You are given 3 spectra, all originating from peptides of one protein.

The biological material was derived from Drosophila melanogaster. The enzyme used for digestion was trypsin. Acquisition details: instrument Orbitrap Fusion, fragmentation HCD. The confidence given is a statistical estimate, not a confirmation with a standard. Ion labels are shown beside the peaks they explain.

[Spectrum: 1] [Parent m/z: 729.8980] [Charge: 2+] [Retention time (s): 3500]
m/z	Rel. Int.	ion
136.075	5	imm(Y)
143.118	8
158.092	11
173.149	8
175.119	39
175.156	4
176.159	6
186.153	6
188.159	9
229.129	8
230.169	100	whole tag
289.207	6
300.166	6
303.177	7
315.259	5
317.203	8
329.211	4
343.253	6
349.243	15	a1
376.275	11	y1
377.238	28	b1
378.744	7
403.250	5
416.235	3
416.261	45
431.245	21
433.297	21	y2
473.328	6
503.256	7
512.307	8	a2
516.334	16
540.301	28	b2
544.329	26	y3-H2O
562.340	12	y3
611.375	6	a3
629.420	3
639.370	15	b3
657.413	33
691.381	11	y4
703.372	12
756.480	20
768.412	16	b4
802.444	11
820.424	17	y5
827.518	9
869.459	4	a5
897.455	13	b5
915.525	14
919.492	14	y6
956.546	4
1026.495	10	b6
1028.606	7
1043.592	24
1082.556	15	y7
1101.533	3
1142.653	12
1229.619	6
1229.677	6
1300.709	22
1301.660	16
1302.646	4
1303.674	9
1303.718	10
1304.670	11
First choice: [TMT6plex]-FYVEEEGK[TMT6plex]
ID confidence: very strong

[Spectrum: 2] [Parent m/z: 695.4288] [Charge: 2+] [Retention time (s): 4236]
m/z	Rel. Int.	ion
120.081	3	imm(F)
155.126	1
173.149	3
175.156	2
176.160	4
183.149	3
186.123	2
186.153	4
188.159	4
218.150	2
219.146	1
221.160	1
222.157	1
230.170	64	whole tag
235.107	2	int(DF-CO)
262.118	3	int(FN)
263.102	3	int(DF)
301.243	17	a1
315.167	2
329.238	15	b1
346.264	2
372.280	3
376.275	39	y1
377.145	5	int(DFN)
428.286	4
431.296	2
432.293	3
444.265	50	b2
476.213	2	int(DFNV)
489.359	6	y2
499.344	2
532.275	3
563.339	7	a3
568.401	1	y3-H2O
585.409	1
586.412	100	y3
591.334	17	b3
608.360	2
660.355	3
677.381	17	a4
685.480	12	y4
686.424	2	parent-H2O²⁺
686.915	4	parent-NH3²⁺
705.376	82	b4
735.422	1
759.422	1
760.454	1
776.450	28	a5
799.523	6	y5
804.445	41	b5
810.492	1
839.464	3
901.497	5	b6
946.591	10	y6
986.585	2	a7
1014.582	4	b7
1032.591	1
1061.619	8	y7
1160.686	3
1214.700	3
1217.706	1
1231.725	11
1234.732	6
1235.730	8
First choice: [TMT6plex]-VDFNVPIK[TMT6plex]
ID confidence: very strong

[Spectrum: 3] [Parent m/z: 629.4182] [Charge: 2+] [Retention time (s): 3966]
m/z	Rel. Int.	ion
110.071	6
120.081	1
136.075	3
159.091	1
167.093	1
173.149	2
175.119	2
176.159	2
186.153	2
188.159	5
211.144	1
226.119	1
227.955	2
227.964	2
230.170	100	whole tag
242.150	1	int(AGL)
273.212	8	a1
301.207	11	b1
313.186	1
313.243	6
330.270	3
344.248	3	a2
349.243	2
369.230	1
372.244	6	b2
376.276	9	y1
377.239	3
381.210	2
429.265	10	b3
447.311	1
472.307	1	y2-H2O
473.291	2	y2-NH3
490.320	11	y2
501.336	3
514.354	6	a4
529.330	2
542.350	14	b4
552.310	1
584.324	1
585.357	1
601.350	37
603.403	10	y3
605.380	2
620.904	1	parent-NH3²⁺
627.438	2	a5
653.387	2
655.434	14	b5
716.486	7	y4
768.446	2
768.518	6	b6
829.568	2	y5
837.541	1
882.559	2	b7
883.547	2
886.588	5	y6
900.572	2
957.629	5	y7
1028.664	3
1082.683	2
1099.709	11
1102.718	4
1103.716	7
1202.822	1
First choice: [TMT6plex]-AAGLLLNK[TMT6plex]
ID confidence: very strong

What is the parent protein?
Phosphoglycerate kinase (Pgk, Q01604).

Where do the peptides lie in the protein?
VDFNVPIK (22-29), FYVEEEGK (122-129), AAGLLLNK (183-190).

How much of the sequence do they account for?
24 out of 415 residues (6%).